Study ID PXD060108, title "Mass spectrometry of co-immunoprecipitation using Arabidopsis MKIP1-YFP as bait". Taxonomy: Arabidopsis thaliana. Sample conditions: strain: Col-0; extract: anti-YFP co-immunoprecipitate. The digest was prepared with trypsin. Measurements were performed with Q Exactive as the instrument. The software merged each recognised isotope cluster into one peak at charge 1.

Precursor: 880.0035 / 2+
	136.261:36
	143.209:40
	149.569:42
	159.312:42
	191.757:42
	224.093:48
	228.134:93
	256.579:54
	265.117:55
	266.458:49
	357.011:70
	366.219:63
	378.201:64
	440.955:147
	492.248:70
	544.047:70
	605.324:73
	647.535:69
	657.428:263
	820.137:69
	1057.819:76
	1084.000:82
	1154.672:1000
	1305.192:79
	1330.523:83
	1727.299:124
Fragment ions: y6 = 657.428; y11 = 1154.672; b2 = 265.117; b3 = 378.201; b4 = 492.248; b5 = 605.324; int(LN) = 228.134
Interpretation: TYLNLPSDVVPATLKK
Match probability: 90%
Could also be: none in contention
PTMs: none
Calculated monoisotopic mass: 1757.9927 Da
Cleavages seen: 5 of 15
Order not fixed by the main ion series: T1-Y2, P6-V10, P11-K16